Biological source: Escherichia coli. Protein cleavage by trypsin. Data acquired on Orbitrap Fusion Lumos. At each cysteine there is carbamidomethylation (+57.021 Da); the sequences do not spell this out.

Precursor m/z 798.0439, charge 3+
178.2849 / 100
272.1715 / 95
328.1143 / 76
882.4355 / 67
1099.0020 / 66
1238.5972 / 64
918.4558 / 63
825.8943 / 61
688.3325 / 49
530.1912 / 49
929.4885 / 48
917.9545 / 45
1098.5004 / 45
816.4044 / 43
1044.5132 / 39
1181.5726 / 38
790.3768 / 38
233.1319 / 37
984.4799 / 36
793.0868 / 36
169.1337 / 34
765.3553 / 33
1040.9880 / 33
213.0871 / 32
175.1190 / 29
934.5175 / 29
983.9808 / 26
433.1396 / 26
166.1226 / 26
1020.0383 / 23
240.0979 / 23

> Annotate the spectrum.
169.1337 -> a2, 175.1190 -> y1, 213.0871 -> int. PD, 272.1715 -> y2, 328.1143 -> int. PDD, 433.1396 -> int. DDMA, 530.1912 -> int. PDDMA, 688.3325 -> y12++, 790.3768 -> y14++, 816.4044 -> y7, 825.8943 -> y15++, 882.4355 -> y16++, 917.9545 -> y17++, 918.4558 -> y17++ isotope, 929.4885 -> y8, 1040.9880 -> y19++, 1044.5132 -> y9, 1098.5004 -> y20++, 1099.0020 -> y20++ isotope, 1181.5726 -> y10, 1238.5972 -> y11

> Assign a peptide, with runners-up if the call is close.
VPDDMAIAGFHGHDIGQVMEPR 0.99

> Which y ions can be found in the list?
y1, y2, y7, y8, y9, y10, y11, y12, y14, y15, y16, y17, y19 and y20.

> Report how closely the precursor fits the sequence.
The calculated m/z is 798.0439, so the error is 0.0 ppm.

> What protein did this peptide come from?
HTH-type transcriptional regulator GntR (gntR, P0ACP5), residues 265 to 286.

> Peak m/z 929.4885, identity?
The ion y8 gives the peak at m/z 929.4885; it corresponds to the last 8 residues (IGQVMEPR), charge 1+.